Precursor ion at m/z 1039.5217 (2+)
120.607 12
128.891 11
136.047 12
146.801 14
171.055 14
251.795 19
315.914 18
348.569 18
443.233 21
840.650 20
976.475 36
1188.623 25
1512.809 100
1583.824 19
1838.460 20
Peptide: FSEMAPQVLVYQIEPGNR - 0.90
Modifications: none | Formula: C93H144N24O28S | Calculated monoisotopic mass: 2077.0303 Da | Intensity explained: 56% | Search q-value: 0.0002 | Order not shown by the fragments: F1-M4, P6-V8, L9-V10, Y11-E14, P15-R18
Marked peaks: y4 at 443.233, y8 at 976.475, y10 at 1188.623, y13 at 1512.809, y14 at 1583.824

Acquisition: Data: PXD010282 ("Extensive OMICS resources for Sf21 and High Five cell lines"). Species in the dataset: Spodoptera frugiperda and Trichoplusia ni. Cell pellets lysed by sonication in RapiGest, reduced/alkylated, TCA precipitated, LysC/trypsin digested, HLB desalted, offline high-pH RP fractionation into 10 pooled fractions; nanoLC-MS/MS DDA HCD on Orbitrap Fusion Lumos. Sample details: strain: High Five; material: cells; extract: tryptic peptides, high pH reversed-phase prefractionated; method: MaxQuant Andromeda peak list, HCD FTMS. The proteins underwent trypsin digestion. Fragment peaks have been charge-reduced to 1+ wherever their charge could be determined.